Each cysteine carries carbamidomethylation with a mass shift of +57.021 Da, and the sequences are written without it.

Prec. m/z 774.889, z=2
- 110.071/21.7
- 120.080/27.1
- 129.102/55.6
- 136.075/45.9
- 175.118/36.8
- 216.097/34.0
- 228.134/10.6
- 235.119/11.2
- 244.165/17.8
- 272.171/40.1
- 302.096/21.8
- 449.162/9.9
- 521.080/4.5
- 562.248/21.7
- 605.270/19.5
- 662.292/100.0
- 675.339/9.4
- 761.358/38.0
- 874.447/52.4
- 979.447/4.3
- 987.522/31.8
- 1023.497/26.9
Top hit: DGEFLILVGPSGCGK
Est. probability: 0.99
Bonds covered: 7 of 14; Source protein: Mannose/glucose ABC transporter-ATP binding subunit (gtsD, Q88P35); Position in protein: 30-44; Protein's organism: Pseudomonas putida; Measured neutral mass: 1547.763 Da; Residues the ladder does not order: D1-E3, P10-K15
Identified fragments: immonium F (120.08), y1-H2O (129.10), b3 (302.10), b4 (449.16), b5 (562.25), y6 (605.27), y7 (662.29), b6 (675.34), y8 (761.36), y9 (874.45), y10 (987.52)

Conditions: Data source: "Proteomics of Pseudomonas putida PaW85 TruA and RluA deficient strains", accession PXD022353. Species sampled: Pseudomonas putida KT2440. Recorded for this sample: strain: PaW85 (KT2440 isogenic); material: whole cells; genotype: rluA deletion; medium: M9 glucose + casamino acids; time: mid-log phase. Enzymatic digestion was performed using trypsin. The mass spectrometer was LTQ Orbitrap XL.